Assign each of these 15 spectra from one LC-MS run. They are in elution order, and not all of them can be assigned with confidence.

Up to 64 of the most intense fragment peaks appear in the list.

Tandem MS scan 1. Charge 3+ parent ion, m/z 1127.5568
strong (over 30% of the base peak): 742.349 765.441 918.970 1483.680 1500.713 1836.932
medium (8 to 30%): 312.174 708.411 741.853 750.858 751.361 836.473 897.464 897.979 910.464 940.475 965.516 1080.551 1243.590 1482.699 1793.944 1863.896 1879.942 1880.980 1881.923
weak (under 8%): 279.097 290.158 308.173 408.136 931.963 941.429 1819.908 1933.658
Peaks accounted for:
312.174 y2
708.411 y6
765.441 y7
836.473 y8
965.516 y9
1080.551 y10
1243.590 y11
1500.713 y13
750.858 y13²⁺
1880.980 b17
1482.699 y13-H2O
1483.680 y13-NH3
741.853 y13-H2O²⁺
742.349 y13-NH3²⁺
1863.896 b17-NH3
931.963 b17-H2O²⁺
279.097 int. YD
751.361 y13²⁺ M+1
Call: GSILASLSSFQQM[Oxidation]WISKQEYDEAGPSIVHR, 80% / GSILASLSSFQQMW[Oxidation]ISKQEYDEAGPSIVHR, 10%
Positional isomers that this scan does not fully resolve.
Organism: Dreissena polymorpha

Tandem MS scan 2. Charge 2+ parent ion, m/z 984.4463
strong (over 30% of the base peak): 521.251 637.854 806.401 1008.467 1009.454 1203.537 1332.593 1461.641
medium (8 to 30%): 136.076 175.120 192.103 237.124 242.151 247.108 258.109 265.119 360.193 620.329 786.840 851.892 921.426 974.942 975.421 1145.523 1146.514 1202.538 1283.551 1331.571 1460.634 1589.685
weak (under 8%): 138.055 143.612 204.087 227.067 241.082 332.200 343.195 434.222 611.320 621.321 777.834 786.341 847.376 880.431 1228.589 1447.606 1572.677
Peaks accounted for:
175.120 y1
434.222 y3
521.251 y4
620.329 y5
806.401 y6
921.426 y7
1008.467 y8
1145.523 y9
1202.538 y10
1331.571 y11
1460.634 y12
265.119 b2
786.341 y13-NH3²⁺
247.108 b2-H2O
360.193 b3-H2O
237.124 a2
974.942 precursor-NH3²⁺
242.151 int. IQ
258.109 int. QE
136.076 imm Y
786.840 y13-NH3²⁺ M+1
1203.537 y10 M+1
1461.641 y12 M+1
Call: YTIQEEGHSDWVSC[Carbamidomethyl]VR at M+2, 90% / YTIQ[Deamidated]EEGHSDWVSC[Carbamidomethyl]VR at M+1, 10%
Either deamidation, or the instrument picked a heavier isotope.
Explained intensity: 60%
Bonds covered: 12 of 15
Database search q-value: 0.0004
Organism: Dreissena polymorpha

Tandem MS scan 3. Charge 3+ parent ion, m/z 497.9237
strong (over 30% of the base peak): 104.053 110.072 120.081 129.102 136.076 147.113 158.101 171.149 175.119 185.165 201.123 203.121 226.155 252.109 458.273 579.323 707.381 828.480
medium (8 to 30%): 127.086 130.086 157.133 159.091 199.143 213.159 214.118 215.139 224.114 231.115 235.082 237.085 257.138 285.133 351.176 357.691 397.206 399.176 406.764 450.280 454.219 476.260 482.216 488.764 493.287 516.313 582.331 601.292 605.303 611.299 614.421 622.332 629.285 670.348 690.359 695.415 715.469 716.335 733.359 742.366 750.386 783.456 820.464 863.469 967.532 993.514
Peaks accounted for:
175.119 y1
493.287 y3
622.332 y4
750.386 y5
863.469 y6
231.115 b2
482.216 b4
629.285 b5
742.366 b6
476.260 y3-NH3
605.303 y4-NH3
733.359 y5-NH3
993.514 y7-NH3
203.121 a2
454.219 a4
601.292 a5
351.176 int. VNH
399.176 int. NHF
104.053 imm M
110.072 imm H
120.081 imm F
Call: MVNHFIQEFK[Carbamyl]R, 90%
Precursor mass error: +2.7 ppm
Explained intensity: 39%
Bonds covered: 7 of 10
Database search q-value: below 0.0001

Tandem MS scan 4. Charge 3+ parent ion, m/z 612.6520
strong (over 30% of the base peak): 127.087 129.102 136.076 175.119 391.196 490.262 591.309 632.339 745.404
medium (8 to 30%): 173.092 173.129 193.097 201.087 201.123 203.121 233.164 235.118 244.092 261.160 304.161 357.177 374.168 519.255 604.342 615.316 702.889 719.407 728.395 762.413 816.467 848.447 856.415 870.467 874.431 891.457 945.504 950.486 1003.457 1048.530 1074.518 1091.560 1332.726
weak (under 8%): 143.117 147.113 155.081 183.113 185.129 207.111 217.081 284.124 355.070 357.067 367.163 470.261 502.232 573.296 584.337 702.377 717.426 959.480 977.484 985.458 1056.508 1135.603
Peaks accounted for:
175.119 y1
304.161 y2
490.262 y4
591.309 y5
762.413 y6
891.457 y7
391.196 b3
519.255 b4
632.339 b5
816.467 b7
945.504 b8
573.296 y5-H2O
874.431 y7-NH3
374.168 b3-NH3
502.232 b4-NH3
615.316 b5-NH3
728.395 b6-NH3
604.342 a5
173.092 int. AE-CO
173.129 int. TV-CO
183.113 int. TV-H2O
185.129 int. LA
201.087 int. AE
201.123 int. TV
217.081 int. SE
244.092 int. DQ
357.177 int. DQL
470.261 int. DQLL
Call: KFDQLLAEEK[Carbamyl]TVSER, 90%
Precursor mass error: -4.5 ppm
Explained intensity: 54%
Bonds covered: 10 of 14
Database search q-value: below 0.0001
Organism: Dreissena polymorpha

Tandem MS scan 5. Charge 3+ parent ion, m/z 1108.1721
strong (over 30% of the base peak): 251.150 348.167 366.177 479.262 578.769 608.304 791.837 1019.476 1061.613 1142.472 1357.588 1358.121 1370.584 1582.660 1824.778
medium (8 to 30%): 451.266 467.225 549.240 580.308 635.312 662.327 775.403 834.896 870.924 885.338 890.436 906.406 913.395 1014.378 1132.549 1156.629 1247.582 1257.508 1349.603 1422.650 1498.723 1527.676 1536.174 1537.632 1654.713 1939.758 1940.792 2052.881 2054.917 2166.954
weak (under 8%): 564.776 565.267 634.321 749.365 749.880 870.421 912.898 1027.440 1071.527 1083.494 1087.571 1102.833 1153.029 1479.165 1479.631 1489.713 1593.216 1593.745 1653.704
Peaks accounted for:
467.225 y3
885.338 y6
1014.378 y7
1142.472 y8
1257.508 y9
1370.584 y10
1582.660 y12
791.837 y12²⁺
1653.704 y13
1824.778 y15
912.898 y15²⁺
2052.881 y17
1083.494 y18²⁺
1357.588 y23²⁺
1536.174 y26²⁺
251.150 b2
366.177 b3
479.262 b4
608.304 b5
1019.476 b9
578.769 b10²⁺
635.312 b11²⁺
749.365 b13²⁺
834.896 b15²⁺
870.421 b16²⁺
1527.676 y26-NH3²⁺
348.167 b3-H2O
451.266 a4
580.308 a5
549.240 int. PENAH
662.327 int. PENAHL
870.924 b16²⁺ M+1
913.395 y15²⁺ M+1
1654.713 y13 M+1
Call: HIDIEPENAHLLDGNAPDLDKEC[Carbamidomethyl]EEYER at M+1, 99%
Explained intensity: 68%
Bonds covered: 16 of 27
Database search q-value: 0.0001
Organism: Dreissena polymorpha

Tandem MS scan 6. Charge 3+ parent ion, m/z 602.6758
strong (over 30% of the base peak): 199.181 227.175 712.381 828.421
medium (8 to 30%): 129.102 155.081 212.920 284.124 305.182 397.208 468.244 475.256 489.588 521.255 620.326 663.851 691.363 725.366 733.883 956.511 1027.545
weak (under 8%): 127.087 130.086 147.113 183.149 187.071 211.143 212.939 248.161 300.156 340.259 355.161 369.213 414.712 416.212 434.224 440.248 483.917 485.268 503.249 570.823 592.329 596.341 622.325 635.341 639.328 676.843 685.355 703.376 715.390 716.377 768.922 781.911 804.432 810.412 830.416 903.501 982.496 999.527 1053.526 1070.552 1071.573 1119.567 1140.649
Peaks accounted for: none made
Call: not identified

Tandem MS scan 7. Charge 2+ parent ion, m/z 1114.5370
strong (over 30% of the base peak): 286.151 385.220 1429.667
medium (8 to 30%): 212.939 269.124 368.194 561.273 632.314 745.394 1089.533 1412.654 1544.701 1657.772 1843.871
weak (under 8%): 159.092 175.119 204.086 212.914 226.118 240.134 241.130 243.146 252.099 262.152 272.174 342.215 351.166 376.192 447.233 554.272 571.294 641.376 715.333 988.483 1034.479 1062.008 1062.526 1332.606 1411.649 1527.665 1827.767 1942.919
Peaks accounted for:
175.119 y1
262.152 y2
376.192 y3
447.233 y4
561.273 y5
632.314 y6
745.394 y7
988.483 y9
1089.533 y10
1332.606 y12
1429.667 y13
715.333 y13²⁺
1544.701 y14
1657.772 y15
1843.871 y16
1942.919 y17
286.151 b2
385.220 b3
571.294 b4
1411.649 y13-H2O
1412.654 y13-NH3
1527.665 y14-NH3
269.124 b2-NH3
368.194 b3-NH3
554.272 b4-NH3
159.092 imm W
Call: NK[Carbamyl]VWLDPNETNEIANANSR, 90%
Precursor mass error: -1.0 ppm
Explained intensity: 89%
Bonds covered: 15 of 18
Organism: Dreissena polymorpha

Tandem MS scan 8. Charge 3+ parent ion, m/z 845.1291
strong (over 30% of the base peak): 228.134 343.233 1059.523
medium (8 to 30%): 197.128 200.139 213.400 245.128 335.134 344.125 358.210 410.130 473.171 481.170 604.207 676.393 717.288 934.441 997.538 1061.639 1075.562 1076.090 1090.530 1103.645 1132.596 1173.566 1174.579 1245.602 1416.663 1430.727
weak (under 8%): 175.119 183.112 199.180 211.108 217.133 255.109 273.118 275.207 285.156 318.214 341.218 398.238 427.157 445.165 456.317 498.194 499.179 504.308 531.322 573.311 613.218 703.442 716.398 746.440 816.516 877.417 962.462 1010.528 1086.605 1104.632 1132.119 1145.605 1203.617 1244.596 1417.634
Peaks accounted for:
318.214 y2
504.308 y4
746.440 y6
1103.645 y9
228.134 b2
341.218 b3
398.238 b4
1174.579 b11
1245.602 b12
1430.727 b14
1086.605 y9-NH3
1010.528 y18-NH3²⁺
211.108 b2-NH3
200.139 a2
285.156 int. NLG
358.210 int. PFI
Call: INLGVGAYRDDAGKPFILESVK[Carbamyl]K, 35% / other, 65%

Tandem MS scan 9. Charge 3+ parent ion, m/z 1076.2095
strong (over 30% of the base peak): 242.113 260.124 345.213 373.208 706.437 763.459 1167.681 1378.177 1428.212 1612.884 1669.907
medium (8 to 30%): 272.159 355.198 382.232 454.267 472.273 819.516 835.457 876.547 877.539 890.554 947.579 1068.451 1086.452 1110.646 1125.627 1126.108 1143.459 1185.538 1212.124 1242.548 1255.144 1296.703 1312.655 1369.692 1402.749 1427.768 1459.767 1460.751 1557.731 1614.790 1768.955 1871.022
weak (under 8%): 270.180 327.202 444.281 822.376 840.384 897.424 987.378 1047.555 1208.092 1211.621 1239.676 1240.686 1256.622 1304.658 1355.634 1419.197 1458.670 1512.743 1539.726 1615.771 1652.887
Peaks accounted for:
763.459 y6
382.232 y6²⁺
876.547 y7
947.579 y8
1110.646 y9
1167.681 y10
1296.703 y11
1459.767 y12
1669.907 y14
835.457 y14²⁺
1768.955 y15
1047.555 y18²⁺
1125.627 y20²⁺
1211.621 y22²⁺
1255.144 y23²⁺
1312.655 y24²⁺
1512.743 y28²⁺
260.124 b3
373.208 b4
472.273 b5
1458.670 b15
1557.731 b16
1378.177 b26²⁺
1652.887 y14-NH3
1369.692 y25-NH3²⁺
1419.197 y26-NH3²⁺
242.113 b3-H2O
355.198 b4-H2O
454.267 b5-H2O
1539.726 b16-H2O
345.213 a4
444.281 a5
270.180 int. GIV
272.159 int. TGI
1212.124 y22²⁺ M+1
Call: TTGIVMDSGDGVSHTVPIYEGYALPH[Carbamidomethyl]AILR, 65% / other, 35%

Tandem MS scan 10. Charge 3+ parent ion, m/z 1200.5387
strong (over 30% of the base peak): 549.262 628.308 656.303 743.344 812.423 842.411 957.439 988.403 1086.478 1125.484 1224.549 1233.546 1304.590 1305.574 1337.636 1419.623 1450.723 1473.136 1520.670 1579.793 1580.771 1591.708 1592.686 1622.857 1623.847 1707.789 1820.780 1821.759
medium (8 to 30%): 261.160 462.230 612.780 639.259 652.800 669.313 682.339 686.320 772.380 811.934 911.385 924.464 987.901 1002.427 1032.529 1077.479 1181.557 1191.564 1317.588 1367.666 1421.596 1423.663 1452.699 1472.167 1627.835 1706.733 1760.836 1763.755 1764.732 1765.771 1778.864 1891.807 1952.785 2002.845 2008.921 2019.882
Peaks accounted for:
462.230 y4
549.262 y5
686.320 y6
743.344 y7
842.411 y8
957.439 y9
1086.478 y10
1233.546 y11
1304.590 y12
652.800 y12²⁺
1419.623 y13
1520.670 y14
1591.708 y15
1706.733 y16
1763.755 y17
1820.780 y18
1891.807 y19
2019.882 y20
1423.663 y28²⁺
1472.167 y29²⁺
261.160 b2
656.303 b5
1125.484 b10
1224.549 b11
612.780 b11²⁺
1337.636 b12
669.313 b12²⁺
1450.723 b13
1778.864 b16
2002.845 y20-NH3
1760.836 b16-H2O
628.308 a5
Call: FLEEHPGGEEVLLEQAGGDATDAFEDVGHSTDAR at M+1, 90%
Explained intensity: 61%
Bonds covered: 24 of 33
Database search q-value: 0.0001
Organism: Dreissena polymorpha

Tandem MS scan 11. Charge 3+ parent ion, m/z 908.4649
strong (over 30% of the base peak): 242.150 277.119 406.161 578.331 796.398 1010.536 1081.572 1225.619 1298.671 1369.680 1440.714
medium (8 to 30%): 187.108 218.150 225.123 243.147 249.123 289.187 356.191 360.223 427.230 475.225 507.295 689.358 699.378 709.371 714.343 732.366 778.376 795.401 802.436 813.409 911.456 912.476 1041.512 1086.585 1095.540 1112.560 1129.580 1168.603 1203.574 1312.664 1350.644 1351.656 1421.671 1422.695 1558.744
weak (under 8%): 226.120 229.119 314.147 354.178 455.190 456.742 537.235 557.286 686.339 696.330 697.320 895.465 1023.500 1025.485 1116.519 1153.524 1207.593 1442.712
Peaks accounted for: none made
Call: none found

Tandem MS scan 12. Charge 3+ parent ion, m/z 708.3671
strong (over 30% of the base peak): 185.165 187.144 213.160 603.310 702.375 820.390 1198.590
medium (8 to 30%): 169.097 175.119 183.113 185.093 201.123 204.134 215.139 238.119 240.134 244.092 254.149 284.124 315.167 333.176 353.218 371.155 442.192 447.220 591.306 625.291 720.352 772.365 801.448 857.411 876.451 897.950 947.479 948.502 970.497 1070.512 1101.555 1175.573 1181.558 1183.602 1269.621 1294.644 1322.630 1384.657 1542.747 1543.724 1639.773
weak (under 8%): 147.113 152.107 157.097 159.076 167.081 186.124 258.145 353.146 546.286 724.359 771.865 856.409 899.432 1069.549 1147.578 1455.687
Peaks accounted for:
147.113 y1
204.134 y2
333.176 y3
447.220 y4
546.286 y5
603.310 y6
702.375 y7
801.448 y8
948.502 y9
1384.657 y13
1455.687 y14
771.865 y15²⁺
1639.773 y16
820.390 y16²⁺
899.432 y18²⁺
213.160 b2
876.451 b9
947.479 b10
1175.573 b12
1322.630 b13
186.124 y2-H2O
315.167 y3-H2O
185.165 a2
1147.578 a12
1294.644 a13
157.097 int. VG
159.076 int. SA
167.081 int. PS-H2O
169.097 int. AP
183.113 int. IS-H2O
185.093 int. PS
201.123 int. IS
244.092 int. NE
772.365 y15²⁺ M+1
Call: VIISAPSADAPMFVVGVNEGK with a sodium ion in place of a proton (+21.982 Da); the site is not settled, 90%
Organism: Dreissena polymorpha

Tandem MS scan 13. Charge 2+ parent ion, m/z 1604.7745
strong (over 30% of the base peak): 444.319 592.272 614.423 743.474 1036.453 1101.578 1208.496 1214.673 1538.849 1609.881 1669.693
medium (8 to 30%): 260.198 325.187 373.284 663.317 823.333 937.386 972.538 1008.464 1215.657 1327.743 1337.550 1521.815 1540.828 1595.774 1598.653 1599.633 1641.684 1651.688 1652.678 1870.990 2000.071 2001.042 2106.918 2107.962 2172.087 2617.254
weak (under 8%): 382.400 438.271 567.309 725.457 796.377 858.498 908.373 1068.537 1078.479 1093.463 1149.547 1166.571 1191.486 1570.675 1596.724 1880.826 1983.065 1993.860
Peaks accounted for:
260.198 y2
373.284 y3
444.319 y4
614.423 y6
743.474 y7
858.498 y8
972.538 y9
1101.578 y10
1214.673 y11
1327.743 y12
1538.849 y14
1609.881 y15
1870.990 y18
2000.071 y19
2172.087 y21
592.272 b5
663.317 b6
823.333 b7
937.386 b8
1036.453 b9
1093.463 b10
1208.496 b11
1337.550 b12
1598.653 b15
1669.693 b16
1993.860 b19
725.457 y7-H2O
1521.815 y14-NH3
1191.486 b11-NH3
1651.688 b16-H2O
1652.678 b16-NH3
1008.464 a9
1595.774 precursor-NH3²⁺
325.187 int. PNI
438.271 int. PNIL
Call: KYGQDAC[Carbamidomethyl]NVGDEGGFAPNILENDEGLALLK at M+1, 99%
Explained intensity: 82%
Bonds covered: 20 of 29
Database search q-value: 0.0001
Organism: Dreissena polymorpha

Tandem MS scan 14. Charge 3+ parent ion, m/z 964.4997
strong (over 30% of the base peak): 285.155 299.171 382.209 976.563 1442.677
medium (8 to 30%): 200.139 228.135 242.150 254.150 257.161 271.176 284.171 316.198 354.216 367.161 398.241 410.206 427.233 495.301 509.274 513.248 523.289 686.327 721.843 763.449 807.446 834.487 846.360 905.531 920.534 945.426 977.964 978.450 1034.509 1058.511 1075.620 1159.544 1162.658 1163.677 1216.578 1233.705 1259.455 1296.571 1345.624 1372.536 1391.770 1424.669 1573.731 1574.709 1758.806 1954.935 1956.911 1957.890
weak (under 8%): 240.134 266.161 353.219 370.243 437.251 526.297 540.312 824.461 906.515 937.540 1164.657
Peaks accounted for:
284.171 y2
526.297 y4
686.327 y5
846.360 y6
945.426 y7
1058.511 y8
1159.544 y9
1216.578 y10
1345.624 y11
1442.677 y12
721.843 y12²⁺
1573.731 y13
1758.806 y15
1954.935 y17
977.964 y17²⁺
1034.509 y18²⁺
299.171 b3
427.233 b4
540.312 b5
824.461 b8
937.540 b9
266.161 y2-H2O
509.274 y4-NH3
1424.669 y12-H2O
410.206 b4-NH3
523.289 b5-NH3
807.446 b8-NH3
920.534 b9-NH3
271.176 a3
200.139 int. NL-CO
228.135 int. NL
242.150 int. LQ
254.150 int. PVG
285.155 int. IGN
382.209 int. PVGQ
398.241 int. IGNI
513.248 int. PVGQM
Call: ANLQIGNILPVGQMPEGTIVC[Carbamidomethyl]C[Carbamidomethyl]LEHK, 90%
Precursor mass error: +9.3 ppm
Explained intensity: 67%
Bonds covered: 17 of 25
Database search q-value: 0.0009
Organism: Dreissena polymorpha

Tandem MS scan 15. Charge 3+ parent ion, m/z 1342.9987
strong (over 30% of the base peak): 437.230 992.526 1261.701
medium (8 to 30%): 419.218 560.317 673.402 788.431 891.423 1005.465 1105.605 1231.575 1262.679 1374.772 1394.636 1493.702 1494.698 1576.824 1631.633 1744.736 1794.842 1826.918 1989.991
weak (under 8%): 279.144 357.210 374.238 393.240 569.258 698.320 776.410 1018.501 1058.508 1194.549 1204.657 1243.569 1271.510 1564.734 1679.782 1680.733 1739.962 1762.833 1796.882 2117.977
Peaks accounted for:
374.238 y3
560.317 y4
673.402 y5
788.431 y6
992.526 y8
1105.605 y9
1204.657 y10
1261.701 y11
1374.772 y12
1576.824 y14
1826.918 y16
1989.991 y17
1794.842 y31²⁺
437.230 b3
776.410 b6
891.423 b7
1005.465 b8
1231.575 b10
1394.636 b11
1493.702 b12
1564.734 b13
1679.782 b14
1018.501 b17²⁺
357.210 y3-NH3
419.218 b3-H2O
569.258 int. PEIDN
1494.698 b12 M+1
Call: WIHPEIDNPEYVADDKLYSYSDIGVIGFDLWQVK at M+2, 99%
Explained intensity: 82%
Bonds covered: 21 of 33
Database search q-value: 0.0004
Organism: Dreissena polymorpha

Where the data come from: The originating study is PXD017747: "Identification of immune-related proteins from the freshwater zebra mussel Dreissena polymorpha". Biological source: Dreissena polymorpha. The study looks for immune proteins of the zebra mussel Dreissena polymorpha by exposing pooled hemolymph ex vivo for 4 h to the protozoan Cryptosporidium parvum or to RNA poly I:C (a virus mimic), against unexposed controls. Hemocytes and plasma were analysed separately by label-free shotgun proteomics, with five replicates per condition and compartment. Proteins were subjected to digestion with trypsin. What were the spectra measured on? Q Exactive HF.